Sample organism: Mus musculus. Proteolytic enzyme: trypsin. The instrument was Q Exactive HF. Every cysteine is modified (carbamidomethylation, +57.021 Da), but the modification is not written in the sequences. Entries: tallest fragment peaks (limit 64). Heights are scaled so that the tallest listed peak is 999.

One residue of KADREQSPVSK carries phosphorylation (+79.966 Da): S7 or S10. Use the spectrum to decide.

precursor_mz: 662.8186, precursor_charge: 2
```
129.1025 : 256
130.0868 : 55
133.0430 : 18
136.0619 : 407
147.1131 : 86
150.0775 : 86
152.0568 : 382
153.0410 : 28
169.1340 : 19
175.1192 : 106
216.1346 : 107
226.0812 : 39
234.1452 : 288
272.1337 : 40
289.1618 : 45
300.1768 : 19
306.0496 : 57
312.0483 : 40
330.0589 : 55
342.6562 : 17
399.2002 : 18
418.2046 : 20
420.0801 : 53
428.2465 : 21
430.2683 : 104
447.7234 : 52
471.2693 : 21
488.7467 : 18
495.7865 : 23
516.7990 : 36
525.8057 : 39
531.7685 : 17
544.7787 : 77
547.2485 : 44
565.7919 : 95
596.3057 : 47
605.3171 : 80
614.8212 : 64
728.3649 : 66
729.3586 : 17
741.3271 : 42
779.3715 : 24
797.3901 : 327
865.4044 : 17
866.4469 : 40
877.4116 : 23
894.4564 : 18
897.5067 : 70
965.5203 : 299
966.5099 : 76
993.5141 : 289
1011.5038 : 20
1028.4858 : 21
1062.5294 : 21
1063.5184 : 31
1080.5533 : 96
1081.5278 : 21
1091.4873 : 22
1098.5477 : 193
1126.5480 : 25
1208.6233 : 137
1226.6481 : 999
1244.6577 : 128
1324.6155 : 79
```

The site of modification is S7; the peptide is KADREQS[+79.9663]PVSK. The evidence from y2 at 234.1452, y4 at 430.2683 and b9 at 1091.4873 fits S7 and not S10.

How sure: 99%
What each peak is: y1-18 (129.1025) | y1-17 (130.0868) | y1 (147.1131) | y2-18 (216.1346) | y2 (234.1452) | b7-98(2+) (399.2002) | y4 (430.2683) | b8-98(2+) (447.7234) | b4 (471.2693) | b6 (728.3649) | b7-98 (797.3901) | b8-98 (894.4564) | b9-98 (993.5141) | b10-98 (1080.5533) | b9 (1091.4873) | y10-98 (1098.5477)